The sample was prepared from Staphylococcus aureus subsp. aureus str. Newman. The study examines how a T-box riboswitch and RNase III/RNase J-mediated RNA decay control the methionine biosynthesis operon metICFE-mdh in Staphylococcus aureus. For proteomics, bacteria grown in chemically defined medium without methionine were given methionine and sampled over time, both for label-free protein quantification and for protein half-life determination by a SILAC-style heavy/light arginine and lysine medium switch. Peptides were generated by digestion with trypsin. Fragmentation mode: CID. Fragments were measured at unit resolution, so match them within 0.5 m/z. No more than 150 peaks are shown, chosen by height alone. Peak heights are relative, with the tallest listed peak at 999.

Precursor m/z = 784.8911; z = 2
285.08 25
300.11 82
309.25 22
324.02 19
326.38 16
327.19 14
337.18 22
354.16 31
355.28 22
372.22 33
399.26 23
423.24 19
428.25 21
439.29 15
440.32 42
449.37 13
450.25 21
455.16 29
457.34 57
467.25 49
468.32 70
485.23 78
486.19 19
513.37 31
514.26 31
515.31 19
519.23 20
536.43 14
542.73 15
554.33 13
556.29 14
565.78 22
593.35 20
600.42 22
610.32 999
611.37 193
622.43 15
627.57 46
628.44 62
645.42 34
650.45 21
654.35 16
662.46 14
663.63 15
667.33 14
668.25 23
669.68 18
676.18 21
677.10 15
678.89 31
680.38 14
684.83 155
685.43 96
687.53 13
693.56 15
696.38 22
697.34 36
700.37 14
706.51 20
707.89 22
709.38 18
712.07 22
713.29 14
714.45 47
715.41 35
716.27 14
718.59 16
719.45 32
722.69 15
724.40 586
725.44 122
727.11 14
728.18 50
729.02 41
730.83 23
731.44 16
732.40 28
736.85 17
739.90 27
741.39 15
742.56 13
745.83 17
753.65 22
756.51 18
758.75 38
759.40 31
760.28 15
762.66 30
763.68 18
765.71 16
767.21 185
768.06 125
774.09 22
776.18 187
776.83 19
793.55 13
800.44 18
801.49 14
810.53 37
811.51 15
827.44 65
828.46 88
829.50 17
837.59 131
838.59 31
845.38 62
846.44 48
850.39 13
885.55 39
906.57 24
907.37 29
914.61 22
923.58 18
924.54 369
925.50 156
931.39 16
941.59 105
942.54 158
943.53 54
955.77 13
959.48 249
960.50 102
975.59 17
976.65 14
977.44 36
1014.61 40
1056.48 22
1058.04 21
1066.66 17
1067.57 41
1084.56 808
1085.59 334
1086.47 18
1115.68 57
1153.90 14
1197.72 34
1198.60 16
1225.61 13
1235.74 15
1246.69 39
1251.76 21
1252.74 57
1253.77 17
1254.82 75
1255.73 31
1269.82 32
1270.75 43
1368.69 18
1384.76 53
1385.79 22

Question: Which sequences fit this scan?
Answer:
#1 LSNGIC(cam)SLNPNVDR(+10) [99%]

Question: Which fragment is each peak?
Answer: 300.11 [y(2) +DR(+10)], 399.26 [y(3) +V], 513.37 [y(4) +N], 610.32 [y(5) +P], 724.40 [y(6) +N], 837.59 [y(7) +L], 924.54 [y(8) +S], 1084.56 [y(9) +C(cam)], 684.83 [y(12)++ +NGI], 372.22 [b(4)], 485.23 [b(5) +I], 645.42 [b(6) +C(cam)], 732.40 [b(7) +S], 845.38 [b(8) +L], 959.48 [b(9) +N], 1056.48 [b(10) +P], 1384.76 [b(13) +NVD], 906.57 [y(8)-H2O], 1067.57 [y(9)-NH3], 354.16 [b(4)-H2O], 467.25 [b(5)-H2O], 468.32 [b(5)-NH3], 827.44 [b(8)-H2O], 828.46 [b(8)-NH3], 941.59 [b(9)-H2O], 942.54 [b(9)-NH3], 457.34 [a(5)], 776.18 [parent-H2O++], 486.19 [b(5) isotope], 611.37 [y(5) isotope], 725.44 [y(6) isotope], 829.50 [b(8)-NH3 isotope], 838.59 [y(7) isotope], 925.50 [y(8) isotope], 943.53 [b(9)-NH3 isotope], 960.50 [b(9) isotope], 1085.59 [y(9) isotope], 1385.79 [b(13) isotope]

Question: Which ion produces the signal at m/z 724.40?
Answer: m/z 724.40 = y(6); the last 6 residues (NPNVDR), charge 1+.